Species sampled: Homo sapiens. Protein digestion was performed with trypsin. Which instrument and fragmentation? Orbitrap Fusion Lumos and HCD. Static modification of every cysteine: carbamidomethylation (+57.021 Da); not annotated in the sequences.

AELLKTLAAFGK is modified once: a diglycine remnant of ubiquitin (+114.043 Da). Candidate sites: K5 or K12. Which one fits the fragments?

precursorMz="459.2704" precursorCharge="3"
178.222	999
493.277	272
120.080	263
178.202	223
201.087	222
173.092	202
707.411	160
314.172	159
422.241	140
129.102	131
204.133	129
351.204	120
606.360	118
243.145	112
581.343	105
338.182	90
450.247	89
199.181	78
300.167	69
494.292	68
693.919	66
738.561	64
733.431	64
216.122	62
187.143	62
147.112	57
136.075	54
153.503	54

Assigned site K5: AELLK[GG]TLAAFGK. On the basis of y4 at 422.241, y5 at 493.277 and y7 at 707.411, the site that fits is K5, not K12.

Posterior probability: 0.99
Ion assignments: y1 147.11, y2 204.13, y3 351.20, y4 422.24, y5 493.28, y6 606.36, y7 707.41, b2 201.09, b3 314.17, y1-H2O 129.10, a2 173.09, imm. F 120.08